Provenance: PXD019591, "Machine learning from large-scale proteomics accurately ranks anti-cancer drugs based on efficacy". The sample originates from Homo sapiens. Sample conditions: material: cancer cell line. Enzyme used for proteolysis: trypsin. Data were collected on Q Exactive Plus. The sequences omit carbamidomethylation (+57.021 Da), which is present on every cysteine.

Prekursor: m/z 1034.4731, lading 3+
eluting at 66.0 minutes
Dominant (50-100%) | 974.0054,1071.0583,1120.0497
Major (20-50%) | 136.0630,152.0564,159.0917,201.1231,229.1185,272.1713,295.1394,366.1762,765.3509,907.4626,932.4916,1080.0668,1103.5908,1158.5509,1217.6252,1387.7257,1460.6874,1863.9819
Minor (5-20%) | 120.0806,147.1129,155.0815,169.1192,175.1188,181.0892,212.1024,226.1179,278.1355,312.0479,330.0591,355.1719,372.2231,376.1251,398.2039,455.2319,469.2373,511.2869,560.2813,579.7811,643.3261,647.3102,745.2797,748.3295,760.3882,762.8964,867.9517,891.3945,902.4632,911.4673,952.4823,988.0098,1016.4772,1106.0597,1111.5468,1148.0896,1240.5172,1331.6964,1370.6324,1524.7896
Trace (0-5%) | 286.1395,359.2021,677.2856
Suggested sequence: DLGNPNT[Phospho]APPT[Phospho]PELHGINPVFLSSNPSR (0.98)
Mods: phosphorylation on T7 and phosphorylation on T11
Elemental formula: C129H203N37O48P2
Monoisotopic mass: 3100.4056 Da
Precursor mass error: -2.6 ppm
Matched intensity: 57%
Cleavages seen: 14 of 27
Precursor neutral mass: 3100.397 Da
Order not fixed by the main ion series: D1-L2, N4-A8, P9-T11, P12-L14, G16-I17, P19-V20, S24-N25, P26-S27
Peaks accounted for: 1071.0583 (y20-H3PO4²⁺); 1120.0497 (y20²⁺); 974.0054 (y18-H3PO4²⁺); 932.4916 (y17²⁺); 1387.7257 (y13); 1103.5908 (y10); 1217.6252 (y11); 201.1231 (a2); 1863.9819 (y17); 229.1185 (b2); 907.4626 (y8); 765.3509 (b8-H3PO4); 376.1251 (int PPT[Phospho]); 1524.7896 (y14); 760.3882 (y7); 647.3102 (y6); 212.1024 (int NP); 175.1188 (y1); 120.0806 (imm F); 455.2319 (y4-H2O); 560.2813 (y5); 762.8964 (y14²⁺); 1111.5468 (y20-NH3²⁺); 286.1395 (b3); 359.2021 (y3)